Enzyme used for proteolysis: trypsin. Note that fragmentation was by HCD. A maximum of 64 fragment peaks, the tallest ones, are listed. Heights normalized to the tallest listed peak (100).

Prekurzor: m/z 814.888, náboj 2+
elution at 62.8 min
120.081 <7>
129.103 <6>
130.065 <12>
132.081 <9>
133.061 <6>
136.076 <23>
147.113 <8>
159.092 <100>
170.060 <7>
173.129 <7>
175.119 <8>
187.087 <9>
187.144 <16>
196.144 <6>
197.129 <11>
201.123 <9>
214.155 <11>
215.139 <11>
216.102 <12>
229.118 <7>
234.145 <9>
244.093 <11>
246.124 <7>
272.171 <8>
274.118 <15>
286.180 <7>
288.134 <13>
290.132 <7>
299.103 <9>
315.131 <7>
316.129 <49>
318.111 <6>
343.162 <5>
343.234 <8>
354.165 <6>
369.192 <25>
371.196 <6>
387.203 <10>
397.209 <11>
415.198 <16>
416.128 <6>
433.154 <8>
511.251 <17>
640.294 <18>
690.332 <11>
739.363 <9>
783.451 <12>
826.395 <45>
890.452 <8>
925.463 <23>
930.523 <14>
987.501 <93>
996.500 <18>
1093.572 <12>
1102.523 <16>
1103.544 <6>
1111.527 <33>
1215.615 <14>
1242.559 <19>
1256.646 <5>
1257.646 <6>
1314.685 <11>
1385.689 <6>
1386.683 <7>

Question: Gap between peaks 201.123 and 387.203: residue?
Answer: Here the gap is 186.080, a match for tryptophan (W) with its residue mass of 186.079.

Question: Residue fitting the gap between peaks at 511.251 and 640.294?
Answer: The gap equals 129.043 and corresponds to glutamate (E), which has a residue mass of 129.043.

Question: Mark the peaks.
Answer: 147.113: y1+ +K; 234.145: y2+ +S; 397.209: y3+ +Y; 511.251: y4+ +N; 640.294: y5+ +E; 739.363: y6+ +V; 826.395: y7+ +S; 925.463: y8+ +V; 996.500: y9+ +A; 1111.527: y10+ +D; 1242.559: y11+ +M; 201.123: b2+ +LS; 387.203: b3+ +W; 129.103: y1-H2O+; 369.192: b3-H2O+; 173.129: a2+; 229.118: int. VE; 244.093: int. EN; 246.124: int. SW-CO; 274.118: int. SW; 318.111: int. MDA; 343.162: int. VEN; 433.154: int. WMD; 136.076: immonium Y; 159.092: immonium W

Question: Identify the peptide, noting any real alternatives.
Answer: LSWMDAVSVENYSK, almost certain, 99%
Probably mixed in: WEVLDPSISWQNR/2 at m/z 815.41, with 175.119: y1+; 316.129: b2+; 415.198: b3+; 690.332: y5+; 890.452: y7+; 987.501: y8+; 1102.523: y9+; 1215.615: y10+; 1314.685: y11+